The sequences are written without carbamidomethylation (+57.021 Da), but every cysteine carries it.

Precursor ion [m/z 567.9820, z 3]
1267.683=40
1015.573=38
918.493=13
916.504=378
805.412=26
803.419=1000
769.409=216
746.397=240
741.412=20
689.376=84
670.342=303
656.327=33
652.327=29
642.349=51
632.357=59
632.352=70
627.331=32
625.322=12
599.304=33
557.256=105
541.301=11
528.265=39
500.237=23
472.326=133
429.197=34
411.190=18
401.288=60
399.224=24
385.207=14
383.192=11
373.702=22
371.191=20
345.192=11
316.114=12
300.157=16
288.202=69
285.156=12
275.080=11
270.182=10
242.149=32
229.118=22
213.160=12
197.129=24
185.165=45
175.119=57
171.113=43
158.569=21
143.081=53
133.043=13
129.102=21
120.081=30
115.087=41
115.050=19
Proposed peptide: IDGLAALSMDRTGLIR
Match confidence: 0.90
PTMs: none
Monoisotopic mass: 1700.9243 Da
Mass error: -0.1 ppm
Explained intensity: 7%
Cleavages seen: 7 of 15
Neutral mass: 1700.924 Da
Assignments: y1 = 175.119, y2 = 288.202, y3 = 401.288, b2 = 229.118, b4 = 399.224, b6 = 541.301, b8 = 741.412

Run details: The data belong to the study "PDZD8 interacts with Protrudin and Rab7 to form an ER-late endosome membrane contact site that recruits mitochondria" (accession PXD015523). Sample: Homo sapiens. Sample details: strain: HCT116; material: cells; treatment: DSP crosslinking; extract: immunoprecipitation, on-bead tryptic digest. Cleavage enzyme: trypsin. MS instrument: Q Exactive Plus. Where isotope peaks gave a fragment's charge, it was converted to its singly charged m/z.